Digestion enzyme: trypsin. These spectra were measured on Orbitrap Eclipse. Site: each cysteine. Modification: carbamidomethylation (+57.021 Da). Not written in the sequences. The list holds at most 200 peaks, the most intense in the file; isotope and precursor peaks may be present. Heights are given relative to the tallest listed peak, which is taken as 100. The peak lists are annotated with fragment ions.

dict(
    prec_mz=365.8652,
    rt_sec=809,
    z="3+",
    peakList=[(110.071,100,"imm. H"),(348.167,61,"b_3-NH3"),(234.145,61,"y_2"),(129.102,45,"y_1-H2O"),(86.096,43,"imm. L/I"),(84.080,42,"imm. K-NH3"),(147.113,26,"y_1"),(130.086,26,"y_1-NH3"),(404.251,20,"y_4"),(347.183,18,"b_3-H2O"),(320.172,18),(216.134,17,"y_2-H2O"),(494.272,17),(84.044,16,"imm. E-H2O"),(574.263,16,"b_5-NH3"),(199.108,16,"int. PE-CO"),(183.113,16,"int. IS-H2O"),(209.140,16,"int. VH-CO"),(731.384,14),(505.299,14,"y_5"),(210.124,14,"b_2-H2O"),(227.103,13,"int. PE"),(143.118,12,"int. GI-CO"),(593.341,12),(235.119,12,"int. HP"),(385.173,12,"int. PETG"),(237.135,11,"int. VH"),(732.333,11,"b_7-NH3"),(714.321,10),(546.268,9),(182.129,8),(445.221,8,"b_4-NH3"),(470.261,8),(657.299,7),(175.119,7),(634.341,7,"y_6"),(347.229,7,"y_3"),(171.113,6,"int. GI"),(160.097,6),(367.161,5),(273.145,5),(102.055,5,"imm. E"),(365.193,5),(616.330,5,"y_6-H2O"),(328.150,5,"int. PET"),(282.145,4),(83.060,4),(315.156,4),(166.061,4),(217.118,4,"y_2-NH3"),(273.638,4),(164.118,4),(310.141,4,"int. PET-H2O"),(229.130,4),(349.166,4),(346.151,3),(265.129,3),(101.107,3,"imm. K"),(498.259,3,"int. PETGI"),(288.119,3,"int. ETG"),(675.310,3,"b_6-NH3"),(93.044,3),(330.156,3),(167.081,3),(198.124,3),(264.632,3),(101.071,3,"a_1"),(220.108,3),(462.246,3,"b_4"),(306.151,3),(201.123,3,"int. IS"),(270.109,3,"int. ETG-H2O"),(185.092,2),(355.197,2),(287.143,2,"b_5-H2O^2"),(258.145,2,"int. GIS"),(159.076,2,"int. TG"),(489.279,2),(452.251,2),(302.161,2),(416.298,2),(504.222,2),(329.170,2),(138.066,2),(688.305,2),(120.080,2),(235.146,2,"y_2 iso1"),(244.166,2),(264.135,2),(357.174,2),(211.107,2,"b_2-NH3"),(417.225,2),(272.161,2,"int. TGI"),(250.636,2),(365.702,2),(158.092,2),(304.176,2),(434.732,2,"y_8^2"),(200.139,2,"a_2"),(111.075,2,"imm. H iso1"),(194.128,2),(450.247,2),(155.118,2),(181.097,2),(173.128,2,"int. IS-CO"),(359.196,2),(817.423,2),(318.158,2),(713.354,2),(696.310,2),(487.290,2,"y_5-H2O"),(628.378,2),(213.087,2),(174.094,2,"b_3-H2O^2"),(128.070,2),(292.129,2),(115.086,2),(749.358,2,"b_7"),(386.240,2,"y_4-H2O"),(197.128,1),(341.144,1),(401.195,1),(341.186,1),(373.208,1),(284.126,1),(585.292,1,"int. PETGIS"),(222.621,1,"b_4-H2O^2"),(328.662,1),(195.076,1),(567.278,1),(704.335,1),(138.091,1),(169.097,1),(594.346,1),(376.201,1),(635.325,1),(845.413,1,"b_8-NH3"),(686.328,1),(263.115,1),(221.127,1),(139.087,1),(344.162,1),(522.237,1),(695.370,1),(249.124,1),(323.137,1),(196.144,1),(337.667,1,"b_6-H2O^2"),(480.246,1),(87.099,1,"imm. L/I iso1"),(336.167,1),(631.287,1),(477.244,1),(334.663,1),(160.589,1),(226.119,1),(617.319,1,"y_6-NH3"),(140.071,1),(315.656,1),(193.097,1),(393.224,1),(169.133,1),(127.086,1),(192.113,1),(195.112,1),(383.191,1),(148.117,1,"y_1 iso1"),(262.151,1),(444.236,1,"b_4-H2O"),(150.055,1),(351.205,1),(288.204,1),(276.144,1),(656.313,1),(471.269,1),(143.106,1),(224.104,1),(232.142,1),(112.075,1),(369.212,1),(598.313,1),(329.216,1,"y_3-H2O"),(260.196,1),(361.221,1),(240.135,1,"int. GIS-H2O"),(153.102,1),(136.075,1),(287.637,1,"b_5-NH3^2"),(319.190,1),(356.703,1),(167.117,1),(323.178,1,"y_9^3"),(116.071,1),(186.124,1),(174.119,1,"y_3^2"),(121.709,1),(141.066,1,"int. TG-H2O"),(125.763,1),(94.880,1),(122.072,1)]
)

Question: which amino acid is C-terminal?
Lysine (K).

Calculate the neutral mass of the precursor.
Subtract 1.00728 from the m/z and multiply the result by 3: 1094.574 Da.

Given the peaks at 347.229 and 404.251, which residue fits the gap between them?
Measured gap 57.022 versus residue mass 57.021: a match to glycine (G).

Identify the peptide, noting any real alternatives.
QVHPETGISK
How sure: near certain, 99%